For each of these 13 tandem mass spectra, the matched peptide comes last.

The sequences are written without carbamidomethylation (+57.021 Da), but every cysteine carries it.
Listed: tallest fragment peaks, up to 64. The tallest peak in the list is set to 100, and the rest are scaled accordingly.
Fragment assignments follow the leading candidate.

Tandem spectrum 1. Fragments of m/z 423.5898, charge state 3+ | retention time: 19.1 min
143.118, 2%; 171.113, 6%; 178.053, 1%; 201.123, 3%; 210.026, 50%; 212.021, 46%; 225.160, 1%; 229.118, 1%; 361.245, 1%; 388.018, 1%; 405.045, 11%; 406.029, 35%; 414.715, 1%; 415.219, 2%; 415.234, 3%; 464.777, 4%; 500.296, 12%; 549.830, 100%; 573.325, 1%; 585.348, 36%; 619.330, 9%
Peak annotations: y3 = 361.245 | y5 = 573.325 | y9++ = 464.777 | y10++ = 500.296 | y11++ = 549.830 | y12++ = 585.348 | b2 = 171.113 | a2 = 143.118
Leading candidate: VAVAGGIKPDTIK (prob. 0.99)
Precursor neutral mass: 1267.748 Da

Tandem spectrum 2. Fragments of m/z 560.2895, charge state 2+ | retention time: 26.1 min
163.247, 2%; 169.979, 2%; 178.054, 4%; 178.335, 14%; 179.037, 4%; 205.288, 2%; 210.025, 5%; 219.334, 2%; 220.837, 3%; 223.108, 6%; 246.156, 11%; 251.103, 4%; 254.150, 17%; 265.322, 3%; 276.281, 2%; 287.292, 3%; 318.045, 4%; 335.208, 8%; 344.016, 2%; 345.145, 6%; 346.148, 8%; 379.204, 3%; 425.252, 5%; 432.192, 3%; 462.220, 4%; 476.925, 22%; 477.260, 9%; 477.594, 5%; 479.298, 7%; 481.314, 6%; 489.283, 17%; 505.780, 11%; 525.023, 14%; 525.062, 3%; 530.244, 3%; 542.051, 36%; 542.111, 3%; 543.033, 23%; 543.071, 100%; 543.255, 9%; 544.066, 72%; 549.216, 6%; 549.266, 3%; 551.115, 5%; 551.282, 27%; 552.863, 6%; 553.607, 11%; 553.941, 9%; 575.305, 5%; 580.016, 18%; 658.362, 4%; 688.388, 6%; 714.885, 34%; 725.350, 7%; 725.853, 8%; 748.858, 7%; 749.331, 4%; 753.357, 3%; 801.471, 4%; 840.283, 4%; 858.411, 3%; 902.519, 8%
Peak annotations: y4 = 462.220 | y5 = 575.305 | y6 = 688.388 | y7 = 801.471 | y8 = 902.519 | b4 = 432.192 | b6 = 658.362 | prec-H2O++ = 551.282
Leading candidate: GCTLILDEAK (prob. 0.90)
Precursor neutral mass: 1118.564 Da

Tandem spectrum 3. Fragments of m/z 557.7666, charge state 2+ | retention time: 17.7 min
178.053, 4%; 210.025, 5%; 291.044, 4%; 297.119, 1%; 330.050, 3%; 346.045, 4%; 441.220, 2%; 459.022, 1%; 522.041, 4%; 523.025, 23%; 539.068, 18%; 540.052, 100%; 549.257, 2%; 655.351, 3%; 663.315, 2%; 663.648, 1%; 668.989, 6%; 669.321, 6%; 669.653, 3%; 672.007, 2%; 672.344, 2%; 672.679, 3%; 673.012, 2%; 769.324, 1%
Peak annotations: y3 = 441.220 | y5 = 655.351 | b3 = 297.119 | prec-NH3++ = 549.257
Leading candidate: (-17.03)-QANYTLHER (prob. 0.90)
Precursor neutral mass: 1113.519 Da

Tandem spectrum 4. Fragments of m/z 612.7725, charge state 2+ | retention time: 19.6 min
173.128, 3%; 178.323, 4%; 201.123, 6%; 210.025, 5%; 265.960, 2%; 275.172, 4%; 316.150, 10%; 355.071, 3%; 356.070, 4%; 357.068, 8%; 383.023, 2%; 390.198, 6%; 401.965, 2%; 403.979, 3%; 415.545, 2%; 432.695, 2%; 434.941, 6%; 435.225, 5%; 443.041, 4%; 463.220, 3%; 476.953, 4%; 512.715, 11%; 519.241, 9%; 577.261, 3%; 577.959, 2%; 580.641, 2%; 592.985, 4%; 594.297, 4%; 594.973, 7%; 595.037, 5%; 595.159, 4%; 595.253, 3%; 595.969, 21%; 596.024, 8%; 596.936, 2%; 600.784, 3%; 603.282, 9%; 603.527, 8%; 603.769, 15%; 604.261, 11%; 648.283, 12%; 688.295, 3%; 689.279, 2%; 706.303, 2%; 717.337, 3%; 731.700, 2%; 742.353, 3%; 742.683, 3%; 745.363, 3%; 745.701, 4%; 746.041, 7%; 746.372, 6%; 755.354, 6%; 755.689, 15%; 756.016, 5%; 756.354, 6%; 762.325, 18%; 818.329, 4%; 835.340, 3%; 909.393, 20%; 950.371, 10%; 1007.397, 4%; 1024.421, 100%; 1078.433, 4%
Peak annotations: y2 = 275.172 | y3 = 390.198 | y4 = 519.241 | y5 = 648.283 | y6 = 762.325 | y7 = 909.393 | y8 = 1024.421 | y8++ = 512.715 | b2 = 201.123 | b3 = 316.150 | b4 = 463.220 | b5 = 577.261 | b6 = 706.303 | b7 = 835.340 | b8 = 950.371 | b9 = 1078.433 | y8-NH3 = 1007.397 | b6-H2O = 688.295 | b6-NH3 = 689.279 | a2 = 173.128 | a4 = 435.225 | prec-H2O++ = 603.769 | prec-NH3++ = 604.261
Leading candidate: SIDFNEEDQK (prob. 0.99)
Precursor neutral mass: 1223.530 Da

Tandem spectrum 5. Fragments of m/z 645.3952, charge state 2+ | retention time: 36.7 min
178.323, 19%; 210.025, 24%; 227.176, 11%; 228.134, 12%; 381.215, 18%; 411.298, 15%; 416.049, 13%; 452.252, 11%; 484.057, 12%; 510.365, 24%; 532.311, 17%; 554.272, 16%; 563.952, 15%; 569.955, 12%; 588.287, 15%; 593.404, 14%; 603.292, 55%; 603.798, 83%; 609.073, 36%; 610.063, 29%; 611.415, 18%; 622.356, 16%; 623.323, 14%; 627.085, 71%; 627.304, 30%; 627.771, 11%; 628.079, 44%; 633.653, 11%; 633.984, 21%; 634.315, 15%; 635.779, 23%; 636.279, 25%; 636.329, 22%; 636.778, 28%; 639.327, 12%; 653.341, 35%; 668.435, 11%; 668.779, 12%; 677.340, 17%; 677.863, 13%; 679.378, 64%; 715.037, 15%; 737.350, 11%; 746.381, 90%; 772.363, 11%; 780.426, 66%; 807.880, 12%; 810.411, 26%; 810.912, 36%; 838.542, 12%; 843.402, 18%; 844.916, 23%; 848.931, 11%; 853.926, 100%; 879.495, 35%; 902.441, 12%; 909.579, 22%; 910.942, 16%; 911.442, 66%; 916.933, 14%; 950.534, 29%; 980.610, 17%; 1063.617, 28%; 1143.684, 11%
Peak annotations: y3 = 381.215 | y4 = 452.252 | y6 = 622.356 | y7 = 679.378 | y8 = 780.426 | y9 = 879.495 | y10 = 950.534 | y11 = 1063.617 | y11++ = 532.311 | b2 = 227.176 | b4 = 411.298 | b5 = 510.365 | b6 = 611.415 | b7 = 668.435 | b9 = 838.542 | b10 = 909.579 | b11 = 980.610 | b12 = 1143.684 | b6-H2O = 593.404 | internal GGI = 228.134
Leading candidate: ILLAVTGGIAAYK (prob. 0.99)
Precursor neutral mass: 1288.776 Da

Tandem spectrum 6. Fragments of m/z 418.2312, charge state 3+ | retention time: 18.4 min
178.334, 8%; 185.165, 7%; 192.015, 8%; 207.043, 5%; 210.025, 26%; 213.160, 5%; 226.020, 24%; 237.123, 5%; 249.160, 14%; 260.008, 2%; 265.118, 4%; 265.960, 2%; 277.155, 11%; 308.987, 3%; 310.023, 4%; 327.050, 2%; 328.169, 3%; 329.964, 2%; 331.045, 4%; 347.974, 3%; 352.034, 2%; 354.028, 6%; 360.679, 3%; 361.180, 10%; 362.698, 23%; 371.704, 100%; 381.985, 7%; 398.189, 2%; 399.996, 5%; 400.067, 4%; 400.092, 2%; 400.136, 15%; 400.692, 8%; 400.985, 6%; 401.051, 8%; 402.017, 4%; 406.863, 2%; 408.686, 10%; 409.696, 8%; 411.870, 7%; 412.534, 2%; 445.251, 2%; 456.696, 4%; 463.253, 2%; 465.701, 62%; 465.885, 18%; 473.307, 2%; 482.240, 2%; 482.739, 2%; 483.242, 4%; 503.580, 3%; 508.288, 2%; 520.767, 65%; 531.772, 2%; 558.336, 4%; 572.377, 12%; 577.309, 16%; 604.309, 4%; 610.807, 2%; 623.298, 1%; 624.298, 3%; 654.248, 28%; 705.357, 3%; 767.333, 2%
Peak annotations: y4++ = 277.155 | y8++ = 463.253 | y9++ = 520.767 | y10++ = 577.309 | b2 = 213.160 | a2 = 185.165
Leading candidate: VIDSTLADYKK (prob. 0.85)
Precursor neutral mass: 1251.672 Da

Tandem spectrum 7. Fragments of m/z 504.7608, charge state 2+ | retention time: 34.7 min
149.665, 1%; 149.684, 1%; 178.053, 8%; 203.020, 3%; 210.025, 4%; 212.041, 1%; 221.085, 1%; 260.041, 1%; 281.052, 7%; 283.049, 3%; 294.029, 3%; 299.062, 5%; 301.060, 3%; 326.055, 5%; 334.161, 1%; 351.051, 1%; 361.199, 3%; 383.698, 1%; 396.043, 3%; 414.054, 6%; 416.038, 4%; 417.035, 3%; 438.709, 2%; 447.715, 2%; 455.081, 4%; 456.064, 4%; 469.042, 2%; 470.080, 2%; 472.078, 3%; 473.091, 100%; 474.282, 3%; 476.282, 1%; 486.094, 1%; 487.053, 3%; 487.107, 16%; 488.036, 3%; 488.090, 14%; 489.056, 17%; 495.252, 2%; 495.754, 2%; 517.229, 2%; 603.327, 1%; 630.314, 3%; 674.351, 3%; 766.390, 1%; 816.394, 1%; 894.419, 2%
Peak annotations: y2 = 361.199 | y3 = 474.282 | y4 = 603.327 | y5 = 766.390 | y5++ = 383.698 | b4-H2O = 517.229 | b5-H2O = 630.314 | b6-H2O = 816.394 | prec-H2O++ = 495.754
Leading candidate: EIYELWR (prob. 0.90)
Precursor neutral mass: 1007.507 Da

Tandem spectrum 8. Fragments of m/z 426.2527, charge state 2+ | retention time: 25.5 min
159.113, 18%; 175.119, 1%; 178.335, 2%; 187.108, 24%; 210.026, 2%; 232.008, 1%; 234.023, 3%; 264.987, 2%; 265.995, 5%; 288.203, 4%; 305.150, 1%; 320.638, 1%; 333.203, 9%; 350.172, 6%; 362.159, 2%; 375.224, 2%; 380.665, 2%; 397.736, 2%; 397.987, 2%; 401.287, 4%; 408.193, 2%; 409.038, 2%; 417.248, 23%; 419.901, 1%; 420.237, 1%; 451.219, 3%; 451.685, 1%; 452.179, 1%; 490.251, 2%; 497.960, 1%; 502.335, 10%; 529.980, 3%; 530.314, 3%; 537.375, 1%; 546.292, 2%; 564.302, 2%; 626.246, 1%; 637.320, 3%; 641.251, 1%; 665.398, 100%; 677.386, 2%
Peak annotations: y1 = 175.119 | y2 = 288.203 | y3 = 401.287 | y4 = 502.335 | y5 = 665.398 | y5++ = 333.203 | b2 = 187.108 | b3 = 350.172 | b4 = 451.219 | b5 = 564.302 | b6 = 677.386 | b5-H2O = 546.292 | a2 = 159.113 | prec-H2O++ = 417.248
Leading candidate: SVYTIIR (prob. 0.99)
Precursor neutral mass: 850.491 Da

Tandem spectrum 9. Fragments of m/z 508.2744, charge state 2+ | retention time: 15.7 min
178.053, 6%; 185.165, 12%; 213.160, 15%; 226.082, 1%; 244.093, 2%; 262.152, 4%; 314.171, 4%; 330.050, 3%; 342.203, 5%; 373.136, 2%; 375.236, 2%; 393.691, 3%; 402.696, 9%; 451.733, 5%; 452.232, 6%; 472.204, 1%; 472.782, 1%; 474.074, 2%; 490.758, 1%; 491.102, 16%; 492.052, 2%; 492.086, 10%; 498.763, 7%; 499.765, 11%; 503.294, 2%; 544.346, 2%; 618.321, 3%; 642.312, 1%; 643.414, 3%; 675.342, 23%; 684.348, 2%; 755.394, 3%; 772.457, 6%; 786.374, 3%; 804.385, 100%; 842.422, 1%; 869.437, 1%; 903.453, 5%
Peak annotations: y5 = 544.346 | y6 = 643.414 | y7 = 772.457 | b2 = 244.093 | b3 = 373.136 | b4 = 472.204 | b8 = 869.437 | b2-H2O = 226.082 | prec-NH3++ = 499.765
Leading candidate: NEEVQAVVK (prob. 0.90)
Precursor neutral mass: 1014.534 Da

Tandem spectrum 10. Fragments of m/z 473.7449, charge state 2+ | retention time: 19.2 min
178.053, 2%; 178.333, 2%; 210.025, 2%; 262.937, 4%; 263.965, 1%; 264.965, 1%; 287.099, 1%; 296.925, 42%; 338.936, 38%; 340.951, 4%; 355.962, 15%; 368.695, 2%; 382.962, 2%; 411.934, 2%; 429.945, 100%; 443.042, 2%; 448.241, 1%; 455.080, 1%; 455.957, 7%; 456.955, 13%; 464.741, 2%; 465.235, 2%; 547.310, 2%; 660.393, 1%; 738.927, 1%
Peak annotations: y4 = 448.241 | y5 = 547.310 | y6 = 660.393 | b3 = 287.099 | prec-H2O++ = 464.741 | prec-NH3++ = 465.235
Leading candidate: NGDLVDSVK (prob. 0.90)
Precursor neutral mass: 945.475 Da

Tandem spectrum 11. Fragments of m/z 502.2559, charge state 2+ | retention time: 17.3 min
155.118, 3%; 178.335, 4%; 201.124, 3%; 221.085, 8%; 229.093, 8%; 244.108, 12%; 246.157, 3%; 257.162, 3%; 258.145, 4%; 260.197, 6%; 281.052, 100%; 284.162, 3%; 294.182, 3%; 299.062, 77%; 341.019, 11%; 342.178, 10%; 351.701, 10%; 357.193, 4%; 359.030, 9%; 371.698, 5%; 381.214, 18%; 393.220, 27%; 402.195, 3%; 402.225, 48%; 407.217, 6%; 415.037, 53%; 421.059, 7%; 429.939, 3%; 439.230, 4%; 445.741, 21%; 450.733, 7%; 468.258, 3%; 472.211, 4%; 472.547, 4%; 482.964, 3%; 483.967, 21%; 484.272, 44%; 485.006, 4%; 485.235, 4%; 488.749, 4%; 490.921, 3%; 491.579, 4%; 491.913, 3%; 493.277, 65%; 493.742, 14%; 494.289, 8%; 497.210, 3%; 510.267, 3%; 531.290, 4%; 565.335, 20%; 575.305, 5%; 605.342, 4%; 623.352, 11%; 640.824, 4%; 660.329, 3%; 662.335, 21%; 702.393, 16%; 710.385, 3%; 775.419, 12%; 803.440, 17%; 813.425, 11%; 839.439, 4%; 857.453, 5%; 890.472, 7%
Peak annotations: y5 = 575.305 | y6 = 662.335 | y7 = 775.419 | b2 = 229.093 | b3 = 342.178 | y2-NH3 = 201.124 | prec-NH3++ = 493.742
Leading candidate: NNLSLEDAK (prob. 0.90)
Precursor neutral mass: 1002.497 Da

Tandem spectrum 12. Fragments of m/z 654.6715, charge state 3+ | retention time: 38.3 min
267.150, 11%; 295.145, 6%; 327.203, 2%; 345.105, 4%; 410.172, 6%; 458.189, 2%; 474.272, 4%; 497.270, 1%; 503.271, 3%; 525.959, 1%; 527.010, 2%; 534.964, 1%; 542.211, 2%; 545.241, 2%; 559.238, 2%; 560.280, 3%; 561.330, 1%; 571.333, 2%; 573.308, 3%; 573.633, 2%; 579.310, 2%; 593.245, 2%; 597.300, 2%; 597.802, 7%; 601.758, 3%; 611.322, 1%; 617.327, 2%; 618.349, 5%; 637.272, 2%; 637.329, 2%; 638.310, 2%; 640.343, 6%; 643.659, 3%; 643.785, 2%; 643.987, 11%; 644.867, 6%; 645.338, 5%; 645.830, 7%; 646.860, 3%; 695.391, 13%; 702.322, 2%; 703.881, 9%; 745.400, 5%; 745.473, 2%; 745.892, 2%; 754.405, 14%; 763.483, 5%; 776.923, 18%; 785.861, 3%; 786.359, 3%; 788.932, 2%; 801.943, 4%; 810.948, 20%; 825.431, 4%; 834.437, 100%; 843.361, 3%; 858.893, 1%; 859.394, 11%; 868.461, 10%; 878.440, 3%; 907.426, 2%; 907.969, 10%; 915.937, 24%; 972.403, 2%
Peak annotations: y11++ = 571.333 | y12++ = 644.867 | y13++ = 695.391 | y14++ = 776.923 | y15++ = 834.437 | y16++ = 907.969 | b2 = 295.145 | b3 = 410.172 | y15-H2O++ = 825.431 | a2 = 267.150
Leading candidate: FFDYTFASVGVKPNELK (prob. 0.90)
Precursor neutral mass: 1960.993 Da

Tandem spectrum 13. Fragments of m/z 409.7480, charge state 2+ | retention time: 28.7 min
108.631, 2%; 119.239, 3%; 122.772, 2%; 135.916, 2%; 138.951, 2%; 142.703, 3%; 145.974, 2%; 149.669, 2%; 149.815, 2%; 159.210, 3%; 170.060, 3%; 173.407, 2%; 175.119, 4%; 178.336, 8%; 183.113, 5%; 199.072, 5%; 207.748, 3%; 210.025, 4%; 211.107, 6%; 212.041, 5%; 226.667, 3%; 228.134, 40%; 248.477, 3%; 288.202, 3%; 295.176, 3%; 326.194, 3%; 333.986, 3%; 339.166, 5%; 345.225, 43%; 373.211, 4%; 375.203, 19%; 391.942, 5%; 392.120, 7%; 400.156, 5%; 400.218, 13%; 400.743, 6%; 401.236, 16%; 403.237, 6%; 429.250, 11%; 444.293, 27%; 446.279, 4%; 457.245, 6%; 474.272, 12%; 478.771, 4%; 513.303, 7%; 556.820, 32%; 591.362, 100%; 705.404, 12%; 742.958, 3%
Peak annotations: y1 = 175.119 | y2 = 288.202 | y3 = 345.225 | y4 = 444.293 | y5 = 591.362 | y6 = 705.404 | b2 = 228.134 | b3 = 375.203 | b4 = 474.272 | b2-NH3 = 211.107 | b4-NH3 = 457.245 | a4 = 446.279 | prec-H2O++ = 400.743 | prec-NH3++ = 401.236
Leading candidate: INFVGIR (prob. 0.99)
Precursor neutral mass: 817.481 Da

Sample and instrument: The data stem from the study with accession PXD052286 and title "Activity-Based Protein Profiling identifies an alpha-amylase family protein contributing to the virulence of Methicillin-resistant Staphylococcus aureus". Organism: Staphylococcus aureus. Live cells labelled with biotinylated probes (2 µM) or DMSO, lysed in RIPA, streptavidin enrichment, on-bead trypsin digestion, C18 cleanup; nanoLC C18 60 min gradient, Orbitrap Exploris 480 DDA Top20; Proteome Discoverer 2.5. Sample details: strain: USA300 JE2; material: cells; medium: tryptic soy agar with 100 mM MgCl2; time: 24 h growth; extract: streptavidin enrichment of probe-labelled proteins. The proteins underwent trypsin digestion. MS2 fragmentation method: CID.